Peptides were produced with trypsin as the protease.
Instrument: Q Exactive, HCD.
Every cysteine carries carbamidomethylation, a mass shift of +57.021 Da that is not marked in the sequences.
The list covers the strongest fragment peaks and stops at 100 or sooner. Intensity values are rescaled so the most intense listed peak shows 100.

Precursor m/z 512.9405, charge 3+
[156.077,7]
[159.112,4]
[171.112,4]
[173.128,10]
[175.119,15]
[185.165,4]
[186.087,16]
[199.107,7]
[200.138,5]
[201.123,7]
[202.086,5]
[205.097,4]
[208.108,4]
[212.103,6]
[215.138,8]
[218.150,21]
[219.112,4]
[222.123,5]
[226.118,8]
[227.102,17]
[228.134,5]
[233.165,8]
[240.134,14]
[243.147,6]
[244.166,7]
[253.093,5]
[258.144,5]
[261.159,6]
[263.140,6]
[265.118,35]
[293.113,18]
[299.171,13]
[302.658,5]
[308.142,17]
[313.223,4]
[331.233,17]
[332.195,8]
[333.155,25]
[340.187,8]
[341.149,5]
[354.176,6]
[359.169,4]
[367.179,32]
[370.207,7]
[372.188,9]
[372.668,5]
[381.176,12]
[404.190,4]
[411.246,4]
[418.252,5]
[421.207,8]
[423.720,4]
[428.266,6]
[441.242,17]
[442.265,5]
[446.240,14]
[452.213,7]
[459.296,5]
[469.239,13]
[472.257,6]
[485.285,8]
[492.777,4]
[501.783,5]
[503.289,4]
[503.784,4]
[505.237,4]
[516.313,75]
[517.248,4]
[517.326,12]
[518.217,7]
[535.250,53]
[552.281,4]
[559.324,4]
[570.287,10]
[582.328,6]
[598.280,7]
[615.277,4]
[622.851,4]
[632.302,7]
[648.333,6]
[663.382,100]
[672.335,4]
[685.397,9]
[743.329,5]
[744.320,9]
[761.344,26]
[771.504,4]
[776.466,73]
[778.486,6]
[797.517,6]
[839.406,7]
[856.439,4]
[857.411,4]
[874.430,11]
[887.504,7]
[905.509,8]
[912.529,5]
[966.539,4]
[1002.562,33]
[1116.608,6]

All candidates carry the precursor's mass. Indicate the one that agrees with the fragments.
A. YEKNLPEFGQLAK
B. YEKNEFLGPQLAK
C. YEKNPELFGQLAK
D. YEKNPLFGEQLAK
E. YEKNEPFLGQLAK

(C)
Tally of matched b and y ions: 15 for A, 10 for B, 19 for C, 12 for D and 14 for E.

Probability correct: 99%
Identified fragments: 218.150 [y2], 331.233 [y3], 459.296 [y4], 516.313 [y5], 663.382 [y6], 332.195 [y6++], 776.466 [y7], 905.509 [y8], 1002.562 [y9], 501.783 [y9++], 1116.608 [y10], 622.851 [y11++], 293.113 [b2], 421.207 [b3], 535.250 [b4], 632.302 [b5], 761.344 [b6], 381.176 [b6++], 874.430 [b7], 200.138 [y2-H2O], 201.123 [y2-NH3], 313.223 [y3-H2O], 442.265 [y4-NH3], 887.504 [y8-H2O], 492.777 [y9-H2O++], 615.277 [b5-NH3], 308.142 [b5-NH3++], 743.329 [b6-H2O], 744.320 [b6-NH3], 265.118 [a2], 186.087 [int(GQ)], 199.107 [int(PE-CO)], 205.097 [int(FG)], 212.103 [int(NP)], 227.102 [int(PE)], 233.165 [int(LF-CO)], 240.134 [int(EK-H2O)], 243.147 [int(KN)], 258.144 [int(EK)], 261.159 [int(LF)], 299.171 [int(GQL)], 333.155 [int(FGQ)], 340.187 [int(PEL)], 354.176 [int(EKN-H2O)], 370.207 [int(GQLA)], 372.188 [int(EKN)], 446.240 [int(LFGQ)], 469.239 [int(EKNP)], 672.335 [int(PELFGQ)]